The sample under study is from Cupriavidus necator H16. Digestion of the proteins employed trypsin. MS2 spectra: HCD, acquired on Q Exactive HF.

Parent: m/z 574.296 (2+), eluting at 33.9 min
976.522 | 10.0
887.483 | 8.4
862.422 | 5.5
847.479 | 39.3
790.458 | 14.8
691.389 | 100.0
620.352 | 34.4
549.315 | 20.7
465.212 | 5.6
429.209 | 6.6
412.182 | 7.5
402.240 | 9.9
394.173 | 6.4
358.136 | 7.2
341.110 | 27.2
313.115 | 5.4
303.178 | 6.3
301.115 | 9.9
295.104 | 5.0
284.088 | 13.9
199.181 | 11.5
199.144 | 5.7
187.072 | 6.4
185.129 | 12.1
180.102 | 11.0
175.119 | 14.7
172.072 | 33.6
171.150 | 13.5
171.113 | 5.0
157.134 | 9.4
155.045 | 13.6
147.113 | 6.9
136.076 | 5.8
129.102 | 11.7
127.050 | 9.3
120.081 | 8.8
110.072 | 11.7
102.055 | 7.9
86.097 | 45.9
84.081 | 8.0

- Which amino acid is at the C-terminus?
  Residue: arginine (R).

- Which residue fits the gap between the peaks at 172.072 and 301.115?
  A gap of 129.043 fits glutamate (E), residue mass 129.043.

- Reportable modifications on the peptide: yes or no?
  No modifications to list.

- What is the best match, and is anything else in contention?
    GNEGVAAFVQR: 0.99

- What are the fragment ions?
  E immonium (102.055), F immonium (120.081), b2-NH3 (155.045), VA internal (171.113), b2 (172.072), y1 (175.119), EG internal (187.072), b3-NH3 (284.088), b3 (301.115), y2 (303.178), b4-NH3 (341.110), b4 (358.136), y4 (549.315), y5 (620.352), y6 (691.389), y7 (790.458), y8 (847.479), y9 (976.522)

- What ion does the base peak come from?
  Peak m/z 691.389 -> y6: the last 6 residues (AAFVQR), charge 1+.

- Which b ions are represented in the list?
  b2, b3 and b4.